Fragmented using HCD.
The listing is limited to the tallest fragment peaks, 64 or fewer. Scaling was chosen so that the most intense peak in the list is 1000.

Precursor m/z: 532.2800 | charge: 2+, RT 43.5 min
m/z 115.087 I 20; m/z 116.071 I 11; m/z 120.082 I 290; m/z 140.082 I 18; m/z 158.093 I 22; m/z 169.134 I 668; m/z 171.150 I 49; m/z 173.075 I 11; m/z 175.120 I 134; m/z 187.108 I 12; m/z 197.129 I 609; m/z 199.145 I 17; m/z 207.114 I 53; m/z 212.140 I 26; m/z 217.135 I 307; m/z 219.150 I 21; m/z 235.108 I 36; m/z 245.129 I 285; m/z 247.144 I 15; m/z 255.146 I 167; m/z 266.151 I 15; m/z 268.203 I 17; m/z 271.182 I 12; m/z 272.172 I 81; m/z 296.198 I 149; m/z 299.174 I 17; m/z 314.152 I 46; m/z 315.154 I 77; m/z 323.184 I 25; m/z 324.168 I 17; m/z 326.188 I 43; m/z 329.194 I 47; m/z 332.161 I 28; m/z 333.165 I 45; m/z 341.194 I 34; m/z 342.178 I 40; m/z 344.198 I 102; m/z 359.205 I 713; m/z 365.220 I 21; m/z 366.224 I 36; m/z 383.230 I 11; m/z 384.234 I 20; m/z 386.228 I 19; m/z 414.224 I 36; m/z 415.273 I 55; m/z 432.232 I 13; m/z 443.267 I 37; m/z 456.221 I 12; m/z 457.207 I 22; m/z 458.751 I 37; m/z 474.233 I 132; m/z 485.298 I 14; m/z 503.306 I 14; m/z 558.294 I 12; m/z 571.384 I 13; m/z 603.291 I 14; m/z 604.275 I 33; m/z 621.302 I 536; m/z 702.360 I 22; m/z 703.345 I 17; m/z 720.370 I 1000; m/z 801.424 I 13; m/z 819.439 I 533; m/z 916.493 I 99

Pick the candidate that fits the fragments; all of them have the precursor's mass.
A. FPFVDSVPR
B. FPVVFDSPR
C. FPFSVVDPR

Best fit: B

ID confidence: strong
Annotation:
175.120	y1
272.172	y2
359.205	y3
474.233	y4
621.302	y5
720.370	y6
819.439	y7
916.493	y8
458.751	y8²⁺
245.129	b2
344.198	b3
443.267	b4
158.093	y1-NH3
255.146	y2-NH3
341.194	y3-H2O
342.178	y3-NH3
456.221	y4-H2O
457.207	y4-NH3
603.291	y5-H2O
604.275	y5-NH3
702.360	y6-H2O
703.345	y6-NH3
801.424	y7-H2O
326.188	b3-H2O
217.135	a2
415.273	a4
169.134	PV-CO internal
171.150	VV-CO internal
197.129	PV internal
199.145	VV internal
219.150	VF-CO internal
247.144	VF internal
296.198	PVV internal
558.294	PVVFD internal
120.082	F immonium